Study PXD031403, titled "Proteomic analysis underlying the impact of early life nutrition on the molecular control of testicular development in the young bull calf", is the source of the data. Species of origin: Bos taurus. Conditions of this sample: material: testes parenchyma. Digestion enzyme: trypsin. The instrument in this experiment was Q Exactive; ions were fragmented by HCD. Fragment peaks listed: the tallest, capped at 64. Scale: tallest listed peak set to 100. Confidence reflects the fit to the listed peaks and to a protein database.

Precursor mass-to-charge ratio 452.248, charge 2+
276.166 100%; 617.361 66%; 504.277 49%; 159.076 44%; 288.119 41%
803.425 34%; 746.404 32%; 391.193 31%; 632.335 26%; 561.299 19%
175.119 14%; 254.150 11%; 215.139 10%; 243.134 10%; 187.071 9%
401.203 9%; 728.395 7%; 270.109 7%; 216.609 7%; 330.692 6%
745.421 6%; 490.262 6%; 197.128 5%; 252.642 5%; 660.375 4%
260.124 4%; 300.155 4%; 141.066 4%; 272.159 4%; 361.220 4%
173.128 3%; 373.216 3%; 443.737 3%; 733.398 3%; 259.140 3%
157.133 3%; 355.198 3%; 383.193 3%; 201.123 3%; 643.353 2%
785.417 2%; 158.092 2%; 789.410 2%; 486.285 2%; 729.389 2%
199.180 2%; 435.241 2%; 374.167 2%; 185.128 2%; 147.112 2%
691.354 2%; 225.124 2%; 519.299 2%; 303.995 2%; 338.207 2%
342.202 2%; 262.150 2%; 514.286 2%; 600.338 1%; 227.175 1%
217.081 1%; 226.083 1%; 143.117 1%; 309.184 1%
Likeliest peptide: GTLQLESR
Probability correct: 45%
Not ruled out: ASLAAEVSR, 45%
The evidence is split between these peptides.
Measured neutral mass: 902.481 Da
Identified fragments (first sequence): y4 = 504.277, b2 = 159.076, y3 = 391.193, y5 = 632.335, y1 = 175.119, b3-H2O = 254.150, y6-NH3 = 728.395, y6 = 745.421, y4++ = 252.642, b2-H2O = 141.066, b3 = 272.159, y6++ = 373.216, prec-NH3++ = 443.737, b4-NH3 = 383.193, y1-NH3 = 158.092, y3-NH3 = 374.167, y2 = 262.150